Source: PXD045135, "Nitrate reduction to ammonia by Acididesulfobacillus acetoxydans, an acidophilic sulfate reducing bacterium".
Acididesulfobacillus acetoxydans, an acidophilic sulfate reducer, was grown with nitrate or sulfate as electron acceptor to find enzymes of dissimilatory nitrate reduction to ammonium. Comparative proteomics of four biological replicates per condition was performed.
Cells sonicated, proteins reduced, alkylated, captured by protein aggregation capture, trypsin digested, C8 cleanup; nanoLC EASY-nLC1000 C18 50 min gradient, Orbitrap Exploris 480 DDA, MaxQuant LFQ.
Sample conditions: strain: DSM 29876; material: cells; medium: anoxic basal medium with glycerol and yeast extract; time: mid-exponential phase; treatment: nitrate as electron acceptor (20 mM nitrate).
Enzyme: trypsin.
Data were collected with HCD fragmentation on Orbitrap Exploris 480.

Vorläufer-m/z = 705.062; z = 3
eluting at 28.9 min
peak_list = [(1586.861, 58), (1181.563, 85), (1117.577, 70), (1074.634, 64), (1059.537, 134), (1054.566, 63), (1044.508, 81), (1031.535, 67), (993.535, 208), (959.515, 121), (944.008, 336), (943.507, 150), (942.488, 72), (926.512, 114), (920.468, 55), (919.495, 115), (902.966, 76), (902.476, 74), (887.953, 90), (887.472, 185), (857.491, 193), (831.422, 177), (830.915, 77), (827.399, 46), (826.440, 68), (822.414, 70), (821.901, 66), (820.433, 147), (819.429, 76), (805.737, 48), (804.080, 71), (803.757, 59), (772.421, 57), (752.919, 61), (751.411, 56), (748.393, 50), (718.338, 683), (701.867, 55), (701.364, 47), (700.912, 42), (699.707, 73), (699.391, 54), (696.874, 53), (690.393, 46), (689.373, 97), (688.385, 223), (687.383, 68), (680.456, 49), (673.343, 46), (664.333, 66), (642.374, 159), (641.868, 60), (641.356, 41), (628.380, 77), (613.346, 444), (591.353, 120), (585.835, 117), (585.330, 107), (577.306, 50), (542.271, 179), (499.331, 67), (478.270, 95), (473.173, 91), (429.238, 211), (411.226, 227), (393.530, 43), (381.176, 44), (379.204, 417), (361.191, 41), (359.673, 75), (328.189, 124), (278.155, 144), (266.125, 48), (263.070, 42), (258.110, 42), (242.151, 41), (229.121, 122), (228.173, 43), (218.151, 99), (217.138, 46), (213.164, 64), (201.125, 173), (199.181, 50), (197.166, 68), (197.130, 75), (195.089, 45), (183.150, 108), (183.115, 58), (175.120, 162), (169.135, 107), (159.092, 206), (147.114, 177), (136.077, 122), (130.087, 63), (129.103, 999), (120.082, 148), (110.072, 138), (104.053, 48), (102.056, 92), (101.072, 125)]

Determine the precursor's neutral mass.
2112.164 Da, where the mass equals 3 times (m/z − 1.00728).

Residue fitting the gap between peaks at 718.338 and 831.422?
Gap of 113.084 observed, consistent with residue mass 113.084 for leucine or isoleucine (L/I).

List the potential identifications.
KVLIQEQSKDILPEWMR 0.99

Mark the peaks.
101.072 = imm Q; 102.056 = imm E; 104.053 = imm M; 159.092 = imm W; 175.120 = y1; 228.173 = b2; 359.673 = y5²⁺; 585.330 = b10²⁺; 585.835 = b10²⁺ M+1; 641.868 = b11²⁺; 699.391 = p-NH3³⁺; 701.867 = y11²⁺; 718.338 = y5; 821.901 = y13-NH3²⁺; 831.422 = y6; 926.512 = y7-H2O; 943.507 = y15²⁺; 944.008 = y15²⁺ M+1; 1059.537 = y8

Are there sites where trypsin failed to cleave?
Missed after K1 and K9; count 2.

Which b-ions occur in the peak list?
b2, b10 and b11.

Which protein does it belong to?
Chaperone protein HtpG (htpG, A0A8S0XBU3), residues 290 to 306.